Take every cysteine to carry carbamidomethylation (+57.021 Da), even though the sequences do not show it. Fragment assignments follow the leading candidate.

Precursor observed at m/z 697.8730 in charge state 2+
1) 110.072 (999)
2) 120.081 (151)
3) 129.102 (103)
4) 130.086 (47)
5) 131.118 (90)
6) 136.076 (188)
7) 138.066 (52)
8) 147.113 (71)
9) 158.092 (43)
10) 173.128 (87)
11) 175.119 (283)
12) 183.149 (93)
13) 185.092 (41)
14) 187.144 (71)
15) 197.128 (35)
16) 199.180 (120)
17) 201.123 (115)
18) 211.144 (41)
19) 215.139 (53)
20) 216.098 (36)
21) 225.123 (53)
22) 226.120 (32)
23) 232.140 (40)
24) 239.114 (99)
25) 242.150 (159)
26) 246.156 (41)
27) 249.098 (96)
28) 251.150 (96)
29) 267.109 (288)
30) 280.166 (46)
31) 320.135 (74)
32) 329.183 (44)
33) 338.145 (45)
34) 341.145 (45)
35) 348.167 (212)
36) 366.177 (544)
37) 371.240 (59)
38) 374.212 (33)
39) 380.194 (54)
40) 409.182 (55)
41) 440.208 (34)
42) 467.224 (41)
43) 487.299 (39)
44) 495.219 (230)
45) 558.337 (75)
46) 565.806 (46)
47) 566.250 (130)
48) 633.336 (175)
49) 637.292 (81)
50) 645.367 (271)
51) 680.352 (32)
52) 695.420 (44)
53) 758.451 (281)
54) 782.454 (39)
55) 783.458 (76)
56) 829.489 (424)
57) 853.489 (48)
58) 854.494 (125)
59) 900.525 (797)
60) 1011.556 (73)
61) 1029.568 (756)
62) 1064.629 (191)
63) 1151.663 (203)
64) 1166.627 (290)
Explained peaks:
175.12,y1
246.16,y2
374.21,y3
487.30,y4
558.34,y5
645.37,y6
758.45,y7
829.49,y8
900.53,y9
1029.57,y10
1166.63,y11
366.18,b3
495.22,b4
637.29,b6
158.09,y1-NH3
1011.56,y10-H2O
348.17,b3-H2O
201.12,a2
467.22,a4
239.11,internal-HE-CO
242.15,internal-LQ
249.10,internal-HE-H2O
251.15,internal-LH
267.11,internal-HE
320.14,internal-HEA-H2O
338.15,internal-HEA
380.19,internal-LHE
409.18,internal-HEAA
110.07,H immonium
Interpretation: DLHEAALSALQAR
Confidence: very high
Mods: none | Chemical formula: C59H99N19O20 | Theoretical neutral mass: 1393.7314 Da | Explained intensity: 71% | Bonds covered: 11 of 12 | Observed mass: 1393.731 Da

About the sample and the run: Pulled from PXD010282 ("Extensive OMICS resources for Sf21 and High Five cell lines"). Species listed for the study: Spodoptera frugiperda and Trichoplusia ni. The digestion used trypsin. Charge deconvolution was applied to those fragments whose charge was readable.